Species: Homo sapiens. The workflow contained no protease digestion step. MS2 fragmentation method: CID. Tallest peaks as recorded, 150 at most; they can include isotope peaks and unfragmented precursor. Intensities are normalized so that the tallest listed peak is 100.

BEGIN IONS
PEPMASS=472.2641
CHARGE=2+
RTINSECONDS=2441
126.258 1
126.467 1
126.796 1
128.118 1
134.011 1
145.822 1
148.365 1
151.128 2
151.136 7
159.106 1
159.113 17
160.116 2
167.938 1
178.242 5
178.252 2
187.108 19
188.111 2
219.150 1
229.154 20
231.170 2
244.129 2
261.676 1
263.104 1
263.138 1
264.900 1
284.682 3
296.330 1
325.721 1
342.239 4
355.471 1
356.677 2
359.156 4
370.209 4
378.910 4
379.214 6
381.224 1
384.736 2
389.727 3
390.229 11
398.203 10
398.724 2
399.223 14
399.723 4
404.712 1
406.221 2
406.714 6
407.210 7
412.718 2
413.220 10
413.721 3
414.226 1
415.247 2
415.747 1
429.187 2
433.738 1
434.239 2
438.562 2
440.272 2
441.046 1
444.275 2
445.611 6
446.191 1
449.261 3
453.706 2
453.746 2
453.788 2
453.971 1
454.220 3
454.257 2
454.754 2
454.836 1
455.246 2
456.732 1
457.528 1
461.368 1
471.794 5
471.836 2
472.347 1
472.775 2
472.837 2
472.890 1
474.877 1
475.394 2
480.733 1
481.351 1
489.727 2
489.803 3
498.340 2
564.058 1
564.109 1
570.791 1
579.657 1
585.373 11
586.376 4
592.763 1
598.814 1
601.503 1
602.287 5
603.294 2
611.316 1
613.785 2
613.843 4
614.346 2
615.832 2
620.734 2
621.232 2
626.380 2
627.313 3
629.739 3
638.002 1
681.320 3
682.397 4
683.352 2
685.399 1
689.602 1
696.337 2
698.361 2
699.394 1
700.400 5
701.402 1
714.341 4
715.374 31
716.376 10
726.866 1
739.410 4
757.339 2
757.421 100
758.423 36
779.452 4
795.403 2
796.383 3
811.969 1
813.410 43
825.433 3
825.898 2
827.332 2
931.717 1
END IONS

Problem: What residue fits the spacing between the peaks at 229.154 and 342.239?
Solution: Peak-to-peak difference 113.085; matches leucine or isoleucine (L/I), residue mass 113.084.

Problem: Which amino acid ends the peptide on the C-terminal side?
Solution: L/I (leucine or isoleucine).

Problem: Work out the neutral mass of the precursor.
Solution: In daltons, 942.514, from (m/z − 1.00728) × 2.

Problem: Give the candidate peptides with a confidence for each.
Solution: SVGDSRLPL (confidence 99%)

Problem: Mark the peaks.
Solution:
* 229.154 = y2
* 342.239 = y3
* 498.340 = y4
* 585.373 = y5
* 700.400 = y6
* 757.421 = y7
* 379.214 = y7^2
* 187.108 = b2
* 244.129 = b3
* 359.156 = b4
* 446.191 = b5
* 602.287 = b6
* 715.374 = b7
* 406.714 = b8^2
* 739.410 = y7-H2O
* 370.209 = y7-H2O^2
* 795.403 = b8-NH3
* 398.203 = b8-NH3^2
* 159.113 = a2
* 160.116 = a2+i
* 188.111 = b2+i
* 586.376 = y5+i
* 603.294 = b6+i
* 701.402 = y6+i
* 716.376 = b7+i
* 758.423 = y7+i

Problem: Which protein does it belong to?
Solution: Actin-histidine N-methyltransferase (SETD3, Q86TU7), residues 513 to 521.

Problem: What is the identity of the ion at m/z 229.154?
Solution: Ion y2 is the peak at m/z 229.154: the last 2 residues (PL), charge 1+.

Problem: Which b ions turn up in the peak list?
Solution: b2, b3, b4, b5, b6, b7 and b8.